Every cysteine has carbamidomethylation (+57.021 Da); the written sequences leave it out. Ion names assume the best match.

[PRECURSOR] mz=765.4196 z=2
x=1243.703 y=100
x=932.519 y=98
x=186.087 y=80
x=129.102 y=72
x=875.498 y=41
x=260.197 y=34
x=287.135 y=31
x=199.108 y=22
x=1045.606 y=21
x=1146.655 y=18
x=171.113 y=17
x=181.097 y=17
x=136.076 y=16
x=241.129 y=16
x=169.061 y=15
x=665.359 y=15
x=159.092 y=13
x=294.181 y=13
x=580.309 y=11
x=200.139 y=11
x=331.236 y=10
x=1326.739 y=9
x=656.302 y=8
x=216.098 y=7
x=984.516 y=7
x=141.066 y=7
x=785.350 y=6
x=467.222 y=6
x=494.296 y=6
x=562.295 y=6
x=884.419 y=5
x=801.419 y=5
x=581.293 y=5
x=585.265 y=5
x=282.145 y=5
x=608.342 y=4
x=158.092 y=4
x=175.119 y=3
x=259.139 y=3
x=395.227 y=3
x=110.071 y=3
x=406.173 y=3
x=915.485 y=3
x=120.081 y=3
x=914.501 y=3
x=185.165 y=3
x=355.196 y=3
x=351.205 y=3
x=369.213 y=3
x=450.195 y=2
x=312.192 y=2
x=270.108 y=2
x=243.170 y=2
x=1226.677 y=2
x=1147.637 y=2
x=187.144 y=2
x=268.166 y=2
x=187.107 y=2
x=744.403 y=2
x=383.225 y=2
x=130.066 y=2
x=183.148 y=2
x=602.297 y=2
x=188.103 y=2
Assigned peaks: 260.20 (y2), 331.24 (y3), 494.30 (y4), 608.34 (y5), 665.36 (y6), 875.50 (y8), 932.52 (y9), 1045.61 (y10), 1146.66 (y11), 1243.70 (y12), 186.09 (b2), 287.14 (b3), 243.17 (y2-NH3), 915.49 (y9-NH3), 1226.68 (y12-NH3), 1326.74 (y13-H2O), 169.06 (b2-NH3), 270.11 (b3-NH3), 467.22 (b5-H2O), 580.31 (b6-H2O), 581.29 (b6-NH3), 158.09 (a2), 259.14 (a3), 171.11 (internal LG), 181.10 (internal TP-H2O), 188.10 (internal NT-CO), 199.11 (internal TP), 200.14 (internal AK), 216.10 (internal NT), 268.17 (internal LGP), 294.18 (internal PTL-H2O), 312.19 (internal PTL), 369.21 (internal PTLG), 406.17 (internal GNYA), 136.08 (Y immonium)
Leading candidate: ANTPTLGPLGNYAKL
P(correct): 99%
Alternative assignments: none
Theoretical neutral mass: 1528.8249 Da
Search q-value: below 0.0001
Protein: Carbamoyl phosphate synthase arginine-specific large chain (carB, A0A060HEI9)
Residues whose order the peaks leave open: A1-N2, P8-L9, K14-L15

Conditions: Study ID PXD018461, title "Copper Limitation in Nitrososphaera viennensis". Taxonomy: Nitrososphaera viennensis EN76. The peptides result from digestion with trypsin. Which instrument? Q Exactive Plus. Where isotope peaks gave a fragment's charge, it was converted to its singly charged m/z.